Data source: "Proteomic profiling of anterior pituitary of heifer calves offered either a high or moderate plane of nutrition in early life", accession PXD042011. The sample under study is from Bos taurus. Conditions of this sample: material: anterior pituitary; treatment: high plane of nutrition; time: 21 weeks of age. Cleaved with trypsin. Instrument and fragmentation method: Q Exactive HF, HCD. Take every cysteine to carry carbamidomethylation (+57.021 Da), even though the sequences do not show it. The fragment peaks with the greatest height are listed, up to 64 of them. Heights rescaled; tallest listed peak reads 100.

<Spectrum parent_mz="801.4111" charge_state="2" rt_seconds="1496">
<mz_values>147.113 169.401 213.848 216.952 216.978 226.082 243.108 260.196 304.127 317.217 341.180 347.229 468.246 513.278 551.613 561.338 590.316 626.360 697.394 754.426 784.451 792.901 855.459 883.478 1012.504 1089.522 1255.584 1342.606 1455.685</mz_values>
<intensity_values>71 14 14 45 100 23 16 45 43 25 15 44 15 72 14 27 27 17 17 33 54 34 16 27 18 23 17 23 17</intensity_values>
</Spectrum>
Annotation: 513.278 b4; 147.113 y1; 260.196 y2; 347.229 y3; 792.901 precursor-17^2; 754.426 b6; 590.316 y5; 883.478 b7; 1089.522 y9; 1342.606 b11; 1012.504 b8; 1455.685 b12; 1255.584 b10; 626.360 b5
First choice: RLQDLQEENESLK (0.99)
Modified residues: none
Molecular formula: C66H112N20O26
Calculated monoisotopic mass: 1600.8057 Da
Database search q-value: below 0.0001
From protein: Kinectin 1 (KTN1, A0AAA9SFW6)
Location: 896-908
Precursor neutral mass: 1600.808 Da
Stretches of unproven order: R1-D4, N9-E10